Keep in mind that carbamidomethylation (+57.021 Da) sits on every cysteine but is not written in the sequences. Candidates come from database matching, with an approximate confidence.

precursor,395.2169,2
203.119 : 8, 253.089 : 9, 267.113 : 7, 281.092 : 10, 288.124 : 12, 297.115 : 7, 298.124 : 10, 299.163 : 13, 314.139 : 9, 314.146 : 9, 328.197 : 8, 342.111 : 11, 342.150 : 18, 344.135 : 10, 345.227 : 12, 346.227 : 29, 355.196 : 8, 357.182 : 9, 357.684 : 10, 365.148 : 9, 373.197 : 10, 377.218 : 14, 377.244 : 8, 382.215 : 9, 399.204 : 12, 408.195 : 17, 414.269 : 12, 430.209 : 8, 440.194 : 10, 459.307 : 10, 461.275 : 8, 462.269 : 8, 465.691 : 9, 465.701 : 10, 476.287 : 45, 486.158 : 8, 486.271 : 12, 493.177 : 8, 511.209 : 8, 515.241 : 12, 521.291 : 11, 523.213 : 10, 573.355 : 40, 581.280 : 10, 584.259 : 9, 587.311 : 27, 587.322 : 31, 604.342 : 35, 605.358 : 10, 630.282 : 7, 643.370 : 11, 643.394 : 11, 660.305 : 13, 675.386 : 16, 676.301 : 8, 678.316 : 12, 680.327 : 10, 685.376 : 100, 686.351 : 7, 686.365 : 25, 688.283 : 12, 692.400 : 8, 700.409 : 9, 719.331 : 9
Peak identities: 377.218 y3 +MVK; 476.287 y4 +V; 604.342 y5 +Q; 675.386 y6 +A; 314.146 b3 +NAQ; 587.322 y5-NH3; 297.115 b3-NH3
Call: NAQVMVK, 95%
Mods: none
Elemental formula: C33H60N10O10S
Precursor mass error: -2.8 ppm
Matched intensity: 18%
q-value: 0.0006
From protein: K(+)-insensitive pyrophosphate-energized proton pump (hppA, A0ABY6HLR5)
Residues whose order the peaks leave open: M5-K7

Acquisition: Sample from Candidatus Lokiarchaeum ossiferum. The sample: material: formaldehyde-crosslinked cell lysate; treatment: anti-Lokiactin antibody pull-down; extract: immunoprecipitation, on-bead digest. The peptides come from proteins digested with trypsin. Spectra were acquired on timsTOF HT.